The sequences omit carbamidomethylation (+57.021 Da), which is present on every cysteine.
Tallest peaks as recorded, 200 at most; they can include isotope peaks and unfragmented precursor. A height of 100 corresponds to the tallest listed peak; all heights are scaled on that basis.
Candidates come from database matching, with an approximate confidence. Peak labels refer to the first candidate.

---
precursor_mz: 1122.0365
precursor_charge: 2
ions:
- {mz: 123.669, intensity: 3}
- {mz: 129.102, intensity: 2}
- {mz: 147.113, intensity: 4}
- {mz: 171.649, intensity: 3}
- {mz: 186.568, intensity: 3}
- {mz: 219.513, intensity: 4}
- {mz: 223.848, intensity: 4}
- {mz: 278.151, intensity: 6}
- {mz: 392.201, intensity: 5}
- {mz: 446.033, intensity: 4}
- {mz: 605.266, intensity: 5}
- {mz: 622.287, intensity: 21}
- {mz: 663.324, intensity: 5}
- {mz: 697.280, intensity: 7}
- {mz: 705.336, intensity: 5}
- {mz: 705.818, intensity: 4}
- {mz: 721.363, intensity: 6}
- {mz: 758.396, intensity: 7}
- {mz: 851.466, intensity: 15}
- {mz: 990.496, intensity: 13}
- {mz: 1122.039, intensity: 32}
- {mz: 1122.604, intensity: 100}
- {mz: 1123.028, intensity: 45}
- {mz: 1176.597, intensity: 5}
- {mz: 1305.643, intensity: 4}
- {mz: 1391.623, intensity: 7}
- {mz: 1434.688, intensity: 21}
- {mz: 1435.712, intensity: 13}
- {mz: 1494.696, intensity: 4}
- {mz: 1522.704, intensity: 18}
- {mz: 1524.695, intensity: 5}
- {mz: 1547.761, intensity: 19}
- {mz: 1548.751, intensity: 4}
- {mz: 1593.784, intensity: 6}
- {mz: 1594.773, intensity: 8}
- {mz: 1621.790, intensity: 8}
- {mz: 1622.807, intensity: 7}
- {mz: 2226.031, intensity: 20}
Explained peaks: 147.113 is y1+, 278.151 is y2+, 392.201 is y3+, 622.287 is y5+, 721.363 is y6+, 990.496 is b8+, 705.336 is b12++, 1522.704 is b13+, 1621.790 is b14+, 129.102 is y1-H2O+, 605.266 is y5-NH3+, 1391.623 is b12-H2O+, 1122.039 is prec++, 1622.807 is b14+ M+1
Ranked matches:
1. AYVREELESMNSLVTENMK, probability 90%
Modified residues: none
Elemental formula: C94H155N25O34S2
Error: -1.1 ppm
Cleavages seen: 7 of 18
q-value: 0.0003
Organism: Trichoplusia ni
Neutral mass: 2242.058 Da

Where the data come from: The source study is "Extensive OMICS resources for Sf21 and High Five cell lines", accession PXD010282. Species in the dataset: Spodoptera frugiperda and Trichoplusia ni. Recorded for this sample: strain: High Five; material: cells; extract: tryptic peptides, high pH reversed-phase prefractionated; method: MaxQuant Andromeda peak list, HCD FTMS. Digested with trypsin. Charge deconvolution was applied to those fragments whose charge was readable.